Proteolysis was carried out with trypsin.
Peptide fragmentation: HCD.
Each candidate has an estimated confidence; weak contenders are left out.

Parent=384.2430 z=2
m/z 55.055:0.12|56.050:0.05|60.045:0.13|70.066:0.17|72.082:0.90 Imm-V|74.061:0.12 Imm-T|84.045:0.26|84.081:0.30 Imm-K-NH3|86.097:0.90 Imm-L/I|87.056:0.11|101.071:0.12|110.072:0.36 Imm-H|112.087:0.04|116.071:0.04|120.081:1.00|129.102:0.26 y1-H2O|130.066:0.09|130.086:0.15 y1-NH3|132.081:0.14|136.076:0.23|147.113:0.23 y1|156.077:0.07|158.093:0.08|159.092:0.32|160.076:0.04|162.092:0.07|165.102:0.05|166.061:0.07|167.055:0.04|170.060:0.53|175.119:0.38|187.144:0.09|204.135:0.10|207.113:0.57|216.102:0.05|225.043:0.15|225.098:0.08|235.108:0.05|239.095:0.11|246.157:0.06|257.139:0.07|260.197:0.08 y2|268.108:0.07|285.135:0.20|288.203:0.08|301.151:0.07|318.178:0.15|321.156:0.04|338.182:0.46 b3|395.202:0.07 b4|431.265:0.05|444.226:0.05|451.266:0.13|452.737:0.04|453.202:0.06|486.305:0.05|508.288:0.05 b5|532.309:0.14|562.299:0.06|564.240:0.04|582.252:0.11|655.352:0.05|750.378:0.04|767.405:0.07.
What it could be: {"VHTGILK": "toss-up, 45%", "ASVHLLK": "toss-up, 40%", "anything else": "long shot, 15%"}
Neutral mass: 766.471 Da